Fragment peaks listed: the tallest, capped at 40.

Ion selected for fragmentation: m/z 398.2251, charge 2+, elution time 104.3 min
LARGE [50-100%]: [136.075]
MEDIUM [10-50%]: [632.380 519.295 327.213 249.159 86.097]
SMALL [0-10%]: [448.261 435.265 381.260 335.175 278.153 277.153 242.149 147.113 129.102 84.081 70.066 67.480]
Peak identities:
147.113  y1+ +K
278.153  y2+ +M
335.175  y3+ +G
448.261  y4+ +L
519.295  y5+ +A
632.380  y6+ +L
277.153  b2+ +YL
129.102  y1-H2O+
249.159  a2+
242.149  int ALG
84.081  immonium K-NH3
86.097  immonium L/I
136.075  immonium Y
Interpretation: YLALGMK 0.85 or YIALGMK 0.10
Mods: none
Molecular formula: C37H62N8O9S
Monoisotopic mass: 794.4360 Da
Precursor error: -0.5 ppm
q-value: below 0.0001
Source protein: DUF1329 domain-containing protein (PP_0766, Q88PT2)
Location: 419-425
Measured neutral mass: 794.436 Da
Residues the ladder does not order: none

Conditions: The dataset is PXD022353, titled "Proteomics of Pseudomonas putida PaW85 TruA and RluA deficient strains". Organism of origin: Pseudomonas putida KT2440. The sample: strain: PaW85 (KT2440 isogenic); material: whole cells; genotype: rluA deletion; medium: M9 glucose + casamino acids; time: mid-log phase. Protein digestion was performed with trypsin. Spectrometer: LTQ Orbitrap XL.